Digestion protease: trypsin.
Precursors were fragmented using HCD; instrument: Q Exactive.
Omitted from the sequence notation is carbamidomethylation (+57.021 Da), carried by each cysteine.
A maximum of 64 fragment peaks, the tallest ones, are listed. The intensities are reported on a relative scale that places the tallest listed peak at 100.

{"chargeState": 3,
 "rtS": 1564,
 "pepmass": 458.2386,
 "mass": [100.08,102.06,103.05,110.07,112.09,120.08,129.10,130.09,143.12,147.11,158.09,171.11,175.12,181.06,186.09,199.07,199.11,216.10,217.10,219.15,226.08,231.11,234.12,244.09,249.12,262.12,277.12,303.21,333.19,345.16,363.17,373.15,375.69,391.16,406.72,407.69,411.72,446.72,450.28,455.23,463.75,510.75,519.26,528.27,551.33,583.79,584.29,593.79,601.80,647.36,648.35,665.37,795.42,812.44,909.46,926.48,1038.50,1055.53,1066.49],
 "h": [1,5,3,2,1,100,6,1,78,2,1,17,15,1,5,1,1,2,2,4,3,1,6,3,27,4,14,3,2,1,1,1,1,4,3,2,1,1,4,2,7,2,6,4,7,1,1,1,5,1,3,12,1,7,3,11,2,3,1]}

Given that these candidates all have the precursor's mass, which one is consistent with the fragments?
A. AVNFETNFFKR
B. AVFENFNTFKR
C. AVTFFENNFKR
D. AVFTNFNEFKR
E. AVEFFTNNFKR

AVFENFNTFKR, listed as B.

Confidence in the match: high
Interpreted peaks:
  102.06 Imm-E
  112.09 Imm-R-NH3
  120.08 Imm-F
  143.12 a_2
  158.09 y_1-NH3
  171.11 b_2
  175.12 y_1
  216.10 int NT
  226.08 int EN-H2O
  231.11 int TF-H2O
  234.12 int NF-CO
  244.09 int EN
  249.12 int TF
  262.12 int NF
  277.12 int FE
  303.21 y_2
  333.19 y_5^2+
  345.16 int FNT-H2O
  363.17 int FNT
  373.15 int FEN-H2O
  391.16 int FEN
  406.72 y_6^2+
  450.28 y_3
  455.23 y_7-NH3^2+
  463.75 y_7^2+
  519.26 y_8-H2O^2+
  528.27 y_8^2+
  551.33 y_4
  601.80 y_9^2+
  647.36 y_5-H2O
  648.35 y_5-NH3
  665.37 y_5
  795.42 y_6-NH3
  812.44 y_6
  909.46 y_7-NH3
  926.48 y_7
  1038.50 y_8-NH3
  1055.53 y_8